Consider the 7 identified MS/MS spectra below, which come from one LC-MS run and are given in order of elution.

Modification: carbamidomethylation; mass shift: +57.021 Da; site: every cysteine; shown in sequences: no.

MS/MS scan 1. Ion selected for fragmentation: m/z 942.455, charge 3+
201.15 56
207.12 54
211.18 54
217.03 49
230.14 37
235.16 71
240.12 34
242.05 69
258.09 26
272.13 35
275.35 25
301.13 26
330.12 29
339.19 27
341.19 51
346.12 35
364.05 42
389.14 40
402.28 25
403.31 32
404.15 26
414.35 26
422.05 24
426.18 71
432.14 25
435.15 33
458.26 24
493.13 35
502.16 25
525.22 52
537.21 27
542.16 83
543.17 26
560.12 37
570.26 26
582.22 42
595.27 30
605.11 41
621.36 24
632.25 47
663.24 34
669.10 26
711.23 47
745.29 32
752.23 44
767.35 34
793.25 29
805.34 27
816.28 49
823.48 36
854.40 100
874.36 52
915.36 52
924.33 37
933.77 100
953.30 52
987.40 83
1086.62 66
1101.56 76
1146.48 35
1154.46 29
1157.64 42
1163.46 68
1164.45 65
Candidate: EAAEGDLKGILGYSEEPLVSGDYNGNK
Match probability: 90%
Elemental formula: C122H189N31O46 | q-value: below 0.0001 | Organism: Bacillus subtilis
Ion assignments:
201.15 56 b2
207.12 54 ?
211.18 54 ?
217.03 49 ?
230.14 37 ?
235.16 71 ?
240.12 34 ?
242.05 69 ?
258.09 26 ?
272.13 35 b3
275.35 25 ?
301.13 26 y3-NH3
330.12 29 ?
339.19 27 ?
341.19 51 ?
346.12 35 ?
364.05 42 ?
389.14 40 ?
402.28 25 ?
403.31 32 ?
404.15 26 ?
414.35 26 ?
422.05 24 ?
426.18 71 ?
432.14 25 y4
435.15 33 ?
458.26 24 b5
493.13 35 ?
502.16 25 ?
525.22 52 ?
537.21 27 ?
542.16 83 ?
543.17 26 ?
560.12 37 ?
570.26 26 ?
582.22 42 ?
595.27 30 y5
605.11 41 ?
621.36 24 ?
632.25 47 ?
663.24 34 ?
669.10 26 ?
711.23 47 y13²⁺
745.29 32 ?
752.23 44 ?
767.35 34 y7
793.25 29 ?
805.34 27 ?
816.28 49 ?
823.48 36 ?
854.40 100 y8
874.36 52 ?
915.36 52 ?
924.33 37 ?
933.77 100 ?
953.30 52 y9
987.40 83 ?
1086.62 66 ?
1101.56 76 ?
1146.48 35 ?
1154.46 29 b12
1157.64 42 ?
1163.46 68 y11
1164.45 65 ?

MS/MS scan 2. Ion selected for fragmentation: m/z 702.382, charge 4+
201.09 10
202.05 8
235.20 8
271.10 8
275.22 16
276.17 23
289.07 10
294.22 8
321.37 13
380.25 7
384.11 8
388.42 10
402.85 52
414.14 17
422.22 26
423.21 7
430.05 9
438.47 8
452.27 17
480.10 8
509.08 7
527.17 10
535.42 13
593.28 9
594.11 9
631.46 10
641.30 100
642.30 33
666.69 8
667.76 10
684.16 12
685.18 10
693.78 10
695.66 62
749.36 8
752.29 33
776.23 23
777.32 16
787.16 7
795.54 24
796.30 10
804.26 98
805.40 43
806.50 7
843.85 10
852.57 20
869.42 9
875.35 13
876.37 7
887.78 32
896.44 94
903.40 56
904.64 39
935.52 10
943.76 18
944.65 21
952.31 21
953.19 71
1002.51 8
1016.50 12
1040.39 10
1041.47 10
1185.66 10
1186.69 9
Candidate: RQELNYVLSNSLGFGGHNATLIFKK
Match probability: 99%
Elemental formula: C127H200N36O36 | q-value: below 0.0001 | Organism: Bacillus subtilis
Ion assignments:
201.09 10 ?
202.05 8 ?
235.20 8 ?
271.10 8 ?
275.22 16 y2
276.17 23 ?
289.07 10 ?
294.22 8 ?
321.37 13 b5²⁺
380.25 7 ?
384.11 8 ?
388.42 10 ?
402.85 52 b6²⁺
414.14 17 b3
422.22 26 y3
423.21 7 y3 13C
430.05 9 ?
438.47 8 ?
452.27 17 b7²⁺
480.10 8 ?
509.08 7 ?
527.17 10 b4
535.42 13 y4
593.28 9 y11²⁺
594.11 9 ?
631.46 10 ?
641.30 100 b5
642.30 33 b5 13C
666.69 8 y12²⁺
667.76 10 ?
684.16 12 ?
685.18 10 ?
693.78 10 ?
695.66 62 y13²⁺
749.36 8 y6
752.29 33 y14²⁺
776.23 23 ?
777.32 16 ?
787.16 7 ?
795.54 24 y15²⁺
796.30 10 ?
804.26 98 b6
805.40 43 b6 13C
806.50 7 ?
843.85 10 ?
852.57 20 y16²⁺
869.42 9 ?
875.35 13 ?
876.37 7 ?
887.78 32 b24³⁺
896.44 94 y17²⁺
903.40 56 b7
904.64 39 ?
935.52 10 ?
943.76 18 ?
944.65 21 ?
952.31 21 ?
953.19 71 ?
1002.51 8 y19²⁺
1016.50 12 b8
1040.39 10 ?
1041.47 10 ?
1185.66 10 y11
1186.69 9 y11 13C

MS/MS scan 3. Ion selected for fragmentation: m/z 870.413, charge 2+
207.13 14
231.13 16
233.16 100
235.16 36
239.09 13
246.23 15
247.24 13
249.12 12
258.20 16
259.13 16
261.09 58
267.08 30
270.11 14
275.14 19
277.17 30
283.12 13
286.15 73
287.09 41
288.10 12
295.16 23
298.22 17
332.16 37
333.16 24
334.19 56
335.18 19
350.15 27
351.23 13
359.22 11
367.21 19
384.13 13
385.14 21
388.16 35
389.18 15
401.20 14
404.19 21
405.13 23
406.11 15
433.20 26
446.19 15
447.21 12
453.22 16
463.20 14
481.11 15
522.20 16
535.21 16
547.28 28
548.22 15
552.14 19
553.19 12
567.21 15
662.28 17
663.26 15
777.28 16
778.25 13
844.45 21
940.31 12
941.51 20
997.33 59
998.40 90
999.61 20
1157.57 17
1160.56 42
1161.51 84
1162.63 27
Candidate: VGEFFYGYDDTSLVK
Match probability: 99%
Elemental formula: C82H114N16O26 | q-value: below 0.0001 | Organism: Bacillus subtilis
Ion assignments:
207.13 14 ?
231.13 16 ?
233.16 100 ?
235.16 36 ?
239.09 13 ?
246.23 15 y2
247.24 13 ?
249.12 12 ?
258.20 16 a3
259.13 16 ?
261.09 58 ?
267.08 30 ?
270.11 14 ?
275.14 19 ?
277.17 30 ?
283.12 13 ?
286.15 73 b3
287.09 41 ?
288.10 12 ?
295.16 23 ?
298.22 17 ?
332.16 37 ?
333.16 24 ?
334.19 56 ?
335.18 19 ?
350.15 27 ?
351.23 13 ?
359.22 11 y3
367.21 19 ?
384.13 13 ?
385.14 21 ?
388.16 35 ?
389.18 15 ?
401.20 14 ?
404.19 21 ?
405.13 23 a4
406.11 15 ?
433.20 26 b4
446.19 15 y4
447.21 12 ?
453.22 16 ?
463.20 14 ?
481.11 15 ?
522.20 16 ?
535.21 16 ?
547.28 28 y5
548.22 15 ?
552.14 19 ?
553.19 12 ?
567.21 15 ?
662.28 17 y6
663.26 15 ?
777.28 16 y7
778.25 13 ?
844.45 21 ?
940.31 12 y8
941.51 20 ?
997.33 59 y9
998.40 90 ?
999.61 20 ?
1157.57 17 ?
1160.56 42 y10
1161.51 84 ?
1162.63 27 ?

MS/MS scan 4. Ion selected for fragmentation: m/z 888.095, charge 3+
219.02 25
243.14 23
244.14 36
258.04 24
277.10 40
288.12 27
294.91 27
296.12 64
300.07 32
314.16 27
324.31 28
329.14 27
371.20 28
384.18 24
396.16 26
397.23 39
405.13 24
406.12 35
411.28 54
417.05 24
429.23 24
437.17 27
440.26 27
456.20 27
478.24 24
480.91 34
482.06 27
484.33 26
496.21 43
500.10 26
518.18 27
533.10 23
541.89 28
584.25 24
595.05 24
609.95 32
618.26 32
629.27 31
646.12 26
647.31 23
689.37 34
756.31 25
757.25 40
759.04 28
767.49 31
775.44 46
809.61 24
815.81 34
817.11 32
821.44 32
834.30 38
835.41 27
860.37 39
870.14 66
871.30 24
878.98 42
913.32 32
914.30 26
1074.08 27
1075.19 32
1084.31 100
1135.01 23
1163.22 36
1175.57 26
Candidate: VTHGTPMLSLGNAFNADDLRDFDR
Match probability: 90%
Elemental formula: C114H176N34O38S | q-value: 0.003 | Organism: Bacillus subtilis
Ion assignments:
219.02 25 ?
243.14 23 ?
244.14 36 ?
258.04 24 ?
277.10 40 ?
288.12 27 ?
294.91 27 ?
296.12 64 ?
300.07 32 ?
314.16 27 ?
324.31 28 ?
329.14 27 ?
371.20 28 ?
384.18 24 ?
396.16 26 ?
397.23 39 ?
405.13 24 ?
406.12 35 ?
411.28 54 y6²⁺
417.05 24 ?
429.23 24 ?
437.17 27 y3
440.26 27 ?
456.20 27 ?
478.24 24 b5-H2O
480.91 34 ?
482.06 27 ?
484.33 26 ?
496.21 43 b5
500.10 26 ?
518.18 27 ?
533.10 23 ?
541.89 28 ?
584.25 24 ?
595.05 24 ?
609.95 32 ?
618.26 32 ?
629.27 31 ?
646.12 26 ?
647.31 23 ?
689.37 34 ?
756.31 25 ?
757.25 40 ?
759.04 28 ?
767.49 31 ?
775.44 46 ?
809.61 24 ?
815.81 34 ?
817.11 32 ?
821.44 32 y6
834.30 38 ?
835.41 27 ?
860.37 39 ?
870.14 66 y15²⁺
871.30 24 ?
878.98 42 ?
913.32 32 y16²⁺
914.30 26 ?
1074.08 27 ?
1075.19 32 ?
1084.31 100 y19²⁺
1135.01 23 y20²⁺
1163.22 36 y21²⁺
1175.57 26 ?

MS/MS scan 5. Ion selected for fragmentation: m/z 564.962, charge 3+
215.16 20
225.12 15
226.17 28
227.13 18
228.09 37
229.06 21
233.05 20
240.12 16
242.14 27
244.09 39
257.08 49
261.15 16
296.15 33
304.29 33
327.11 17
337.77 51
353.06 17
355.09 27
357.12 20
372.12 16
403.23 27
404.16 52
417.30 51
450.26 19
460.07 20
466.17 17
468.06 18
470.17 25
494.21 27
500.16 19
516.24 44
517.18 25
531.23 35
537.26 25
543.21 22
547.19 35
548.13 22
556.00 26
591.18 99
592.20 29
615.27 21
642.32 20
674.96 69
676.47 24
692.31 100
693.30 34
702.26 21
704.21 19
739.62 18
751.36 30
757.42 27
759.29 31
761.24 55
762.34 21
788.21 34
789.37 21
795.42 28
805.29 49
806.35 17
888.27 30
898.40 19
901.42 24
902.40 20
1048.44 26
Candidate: NAAFIQDQLQFLER
Match probability: 99%
Elemental formula: C76H117N21O23 | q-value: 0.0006 | Organism: Bacillus subtilis
Ion assignments:
215.16 20 ?
225.12 15 ?
226.17 28 ?
227.13 18 ?
228.09 37 ?
229.06 21 ?
233.05 20 ?
240.12 16 b3-NH3
242.14 27 ?
244.09 39 ?
257.08 49 b3
261.15 16 ?
296.15 33 ?
304.29 33 y2
327.11 17 ?
337.77 51 ?
353.06 17 ?
355.09 27 ?
357.12 20 ?
372.12 16 ?
403.23 27 y6²⁺
404.16 52 b4
417.30 51 y3
450.26 19 ?
460.07 20 ?
466.17 17 ?
468.06 18 ?
470.17 25 ?
494.21 27 ?
500.16 19 b5-NH3
516.24 44 ?
517.18 25 ?
531.23 35 ?
537.26 25 ?
543.21 22 ?
547.19 35 ?
548.13 22 ?
556.00 26 ?
591.18 99 ?
592.20 29 ?
615.27 21 ?
642.32 20 ?
674.96 69 ?
676.47 24 ?
692.31 100 y5
693.30 34 y5 13C
702.26 21 ?
704.21 19 ?
739.62 18 ?
751.36 30 ?
757.42 27 ?
759.29 31 ?
761.24 55 ?
762.34 21 ?
788.21 34 ?
789.37 21 ?
795.42 28 ?
805.29 49 y6
806.35 17 y6 13C
888.27 30 b8
898.40 19 ?
901.42 24 ?
902.40 20 ?
1048.44 26 y8

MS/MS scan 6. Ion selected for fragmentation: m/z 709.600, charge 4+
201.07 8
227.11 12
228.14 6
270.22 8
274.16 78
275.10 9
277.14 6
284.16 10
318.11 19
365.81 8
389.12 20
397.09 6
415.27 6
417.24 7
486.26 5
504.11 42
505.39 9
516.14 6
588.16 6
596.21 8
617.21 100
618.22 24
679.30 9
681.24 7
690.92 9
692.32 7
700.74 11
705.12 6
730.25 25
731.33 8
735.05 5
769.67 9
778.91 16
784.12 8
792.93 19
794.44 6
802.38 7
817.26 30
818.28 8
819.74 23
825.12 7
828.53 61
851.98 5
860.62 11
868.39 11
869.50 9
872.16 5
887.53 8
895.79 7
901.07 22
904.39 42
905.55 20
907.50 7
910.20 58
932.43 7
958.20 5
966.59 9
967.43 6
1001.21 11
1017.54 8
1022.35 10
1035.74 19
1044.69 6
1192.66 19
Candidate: AMDVCANHKIEESVAYLSSIIDDVR
Match probability: 99%
Elemental formula: C120H195N33O42S2 | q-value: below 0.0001 | Organism: Bacillus subtilis
Ion assignments:
201.07 8 ?
227.11 12 ?
228.14 6 ?
270.22 8 ?
274.16 78 y2
275.10 9 ?
277.14 6 ?
284.16 10 ?
318.11 19 b3
365.81 8 y6²⁺
389.12 20 y3
397.09 6 ?
415.27 6 ?
417.24 7 b4
486.26 5 y4-H2O
504.11 42 y4
505.39 9 ?
516.14 6 ?
588.16 6 ?
596.21 8 ?
617.21 100 y5
618.22 24 y5 13C
679.30 9 ?
681.24 7 ?
690.92 9 b12-H2O²⁺
692.32 7 ?
700.74 11 ?
705.12 6 precursor-H2O⁴⁺
730.25 25 y6
731.33 8 y6 13C
735.05 5 ?
769.67 9 ?
778.91 16 ?
784.12 8 y14²⁺ or b14-H2O²⁺
792.93 19 b14²⁺
794.44 6 ?
802.38 7 ?
817.26 30 y7
818.28 8 y7 13C
819.74 23 b15-NH3²⁺ or b15-H2O²⁺
825.12 7 ?
828.53 61 b15²⁺
851.98 5 ?
860.62 11 ?
868.39 11 ?
869.50 9 ?
872.16 5 ?
887.53 8 ?
895.79 7 ?
901.07 22 b16-H2O²⁺
904.39 42 y8
905.55 20 y8 13C
907.50 7 ?
910.20 58 b16²⁺
932.43 7 ?
958.20 5 ?
966.59 9 b17²⁺
967.43 6 ?
1001.21 11 ?
1017.54 8 y9
1022.35 10 ?
1035.74 19 ?
1044.69 6 ?
1192.66 19 ?

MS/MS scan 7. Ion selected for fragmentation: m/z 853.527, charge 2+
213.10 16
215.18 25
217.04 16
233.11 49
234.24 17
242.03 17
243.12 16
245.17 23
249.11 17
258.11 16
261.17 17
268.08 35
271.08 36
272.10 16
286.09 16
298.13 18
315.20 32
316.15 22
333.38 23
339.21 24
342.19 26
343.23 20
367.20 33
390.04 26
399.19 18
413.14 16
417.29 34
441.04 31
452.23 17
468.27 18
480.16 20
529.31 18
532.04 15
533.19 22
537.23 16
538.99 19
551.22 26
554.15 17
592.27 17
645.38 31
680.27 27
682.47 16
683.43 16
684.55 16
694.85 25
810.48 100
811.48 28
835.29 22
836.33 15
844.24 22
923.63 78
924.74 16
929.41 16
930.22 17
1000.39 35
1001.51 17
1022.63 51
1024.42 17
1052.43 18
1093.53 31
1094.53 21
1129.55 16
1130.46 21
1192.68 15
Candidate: ALMTPVAVLPAAGLLLR
Match probability: 90%
Elemental formula: C79H140N20O19S | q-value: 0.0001 | Organism: Bacillus subtilis
Ion assignments:
213.10 16 ?
215.18 25 ?
217.04 16 ?
233.11 49 ?
234.24 17 ?
242.03 17 ?
243.12 16 ?
245.17 23 ?
249.11 17 ?
258.11 16 ?
261.17 17 ?
268.08 35 ?
271.08 36 ?
272.10 16 ?
286.09 16 ?
298.13 18 b3-H2O
315.20 32 ?
316.15 22 b3
333.38 23 ?
339.21 24 ?
342.19 26 ?
343.23 20 ?
367.20 33 ?
390.04 26 ?
399.19 18 b4-H2O
413.14 16 ?
417.29 34 b4
441.04 31 ?
452.23 17 ?
468.27 18 ?
480.16 20 ?
529.31 18 ?
532.04 15 ?
533.19 22 ?
537.23 16 ?
538.99 19 ?
551.22 26 ?
554.15 17 ?
592.27 17 ?
645.38 31 y13²⁺
680.27 27 ?
682.47 16 ?
683.43 16 ?
684.55 16 ?
694.85 25 ?
810.48 100 y8
811.48 28 y8 13C
835.29 22 ?
836.33 15 ?
844.24 22 ?
923.63 78 y9
924.74 16 y9 13C
929.41 16 ?
930.22 17 ?
1000.39 35 ?
1001.51 17 ?
1022.63 51 y10
1024.42 17 ?
1052.43 18 ?
1093.53 31 y11
1094.53 21 y11 13C
1129.55 16 ?
1130.46 21 ?
1192.68 15 b13 or y12

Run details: Sample species: Bacillus subtilis subsp. subtilis NCIB 3610 = ATCC 6051 = DSM 10. Sample conditions: strain: NCIB 3610; material: pellicle biofilm cells; time: 32 h. Peptides were generated by digestion with trypsin. Fragmented by HCD. Fragment tolerance: 0.5 m/z.